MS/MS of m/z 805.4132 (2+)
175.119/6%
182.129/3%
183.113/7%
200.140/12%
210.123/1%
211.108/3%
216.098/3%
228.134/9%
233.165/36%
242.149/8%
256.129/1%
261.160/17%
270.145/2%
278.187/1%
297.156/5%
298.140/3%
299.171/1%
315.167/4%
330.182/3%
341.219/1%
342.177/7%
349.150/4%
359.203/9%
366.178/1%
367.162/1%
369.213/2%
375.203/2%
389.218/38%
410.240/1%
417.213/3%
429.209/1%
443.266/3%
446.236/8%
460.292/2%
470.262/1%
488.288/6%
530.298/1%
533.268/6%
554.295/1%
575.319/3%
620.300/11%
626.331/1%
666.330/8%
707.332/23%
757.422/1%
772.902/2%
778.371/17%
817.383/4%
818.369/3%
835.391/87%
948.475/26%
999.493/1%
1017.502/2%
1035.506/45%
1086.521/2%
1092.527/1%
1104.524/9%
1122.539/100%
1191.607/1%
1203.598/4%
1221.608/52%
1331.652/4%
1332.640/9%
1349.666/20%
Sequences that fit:
#1 FIQVSSLGASSSSPSR | 0.99
Modifications: none
Molecular formula: C68H112N20O25
Calculated mass: 1608.8107 Da
Error: +0.7 ppm
Explained intensity: 92%
Cleavages seen: 13 of 15
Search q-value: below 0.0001
Protein match: NAD-dependent epimerase/dehydratase domain-containing protein (KK1_002275, A0A151SML0)
Position in protein: 174-189
Protein's organism: Cajanus cajan
Precursor neutral mass: 1608.812 Da
Order not shown by the fragments: F1-I2, P14-S15
Fragment assignments:
- 175.119: y1
- 200.140: QV-CO internal
- 216.098: GAS internal
- 228.134: QV internal
- 233.165: a2
- 242.149: IQ internal
- 261.160: b2
- 297.156: QVS-H2O internal
- 315.167: QVS internal
- 341.219: IQV internal
- 342.177: y3-NH3
- 359.203: y3
- 389.218: b3
- 429.209: y4-NH3
- 446.236: y4
- 460.292: a4
- 488.288: b4
- 533.268: y5
- 575.319: b5
- 620.300: y6
- 666.330: y14-H2O(2+)
- 707.332: y7
- 757.422: b7-H2O
- 778.371: y8
- 817.383: y9-H2O
- 818.369: y9-NH3
- 835.391: y9
- 948.475: y10
- 1017.502: y11-H2O
- 1035.506: y11
- 1104.524: y12-H2O
- 1122.539: y12
- 1203.598: y13-H2O
- 1221.608: y13
- 1331.652: b14-NH3
- 1332.640: y14-NH3
- 1349.666: y14

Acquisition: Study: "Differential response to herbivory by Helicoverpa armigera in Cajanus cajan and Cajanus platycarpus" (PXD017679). Source organism: Cajanus cajan. Experimental condition: material: leaf. Enzyme used for proteolysis: trypsin. These spectra were measured on Q Exactive HF.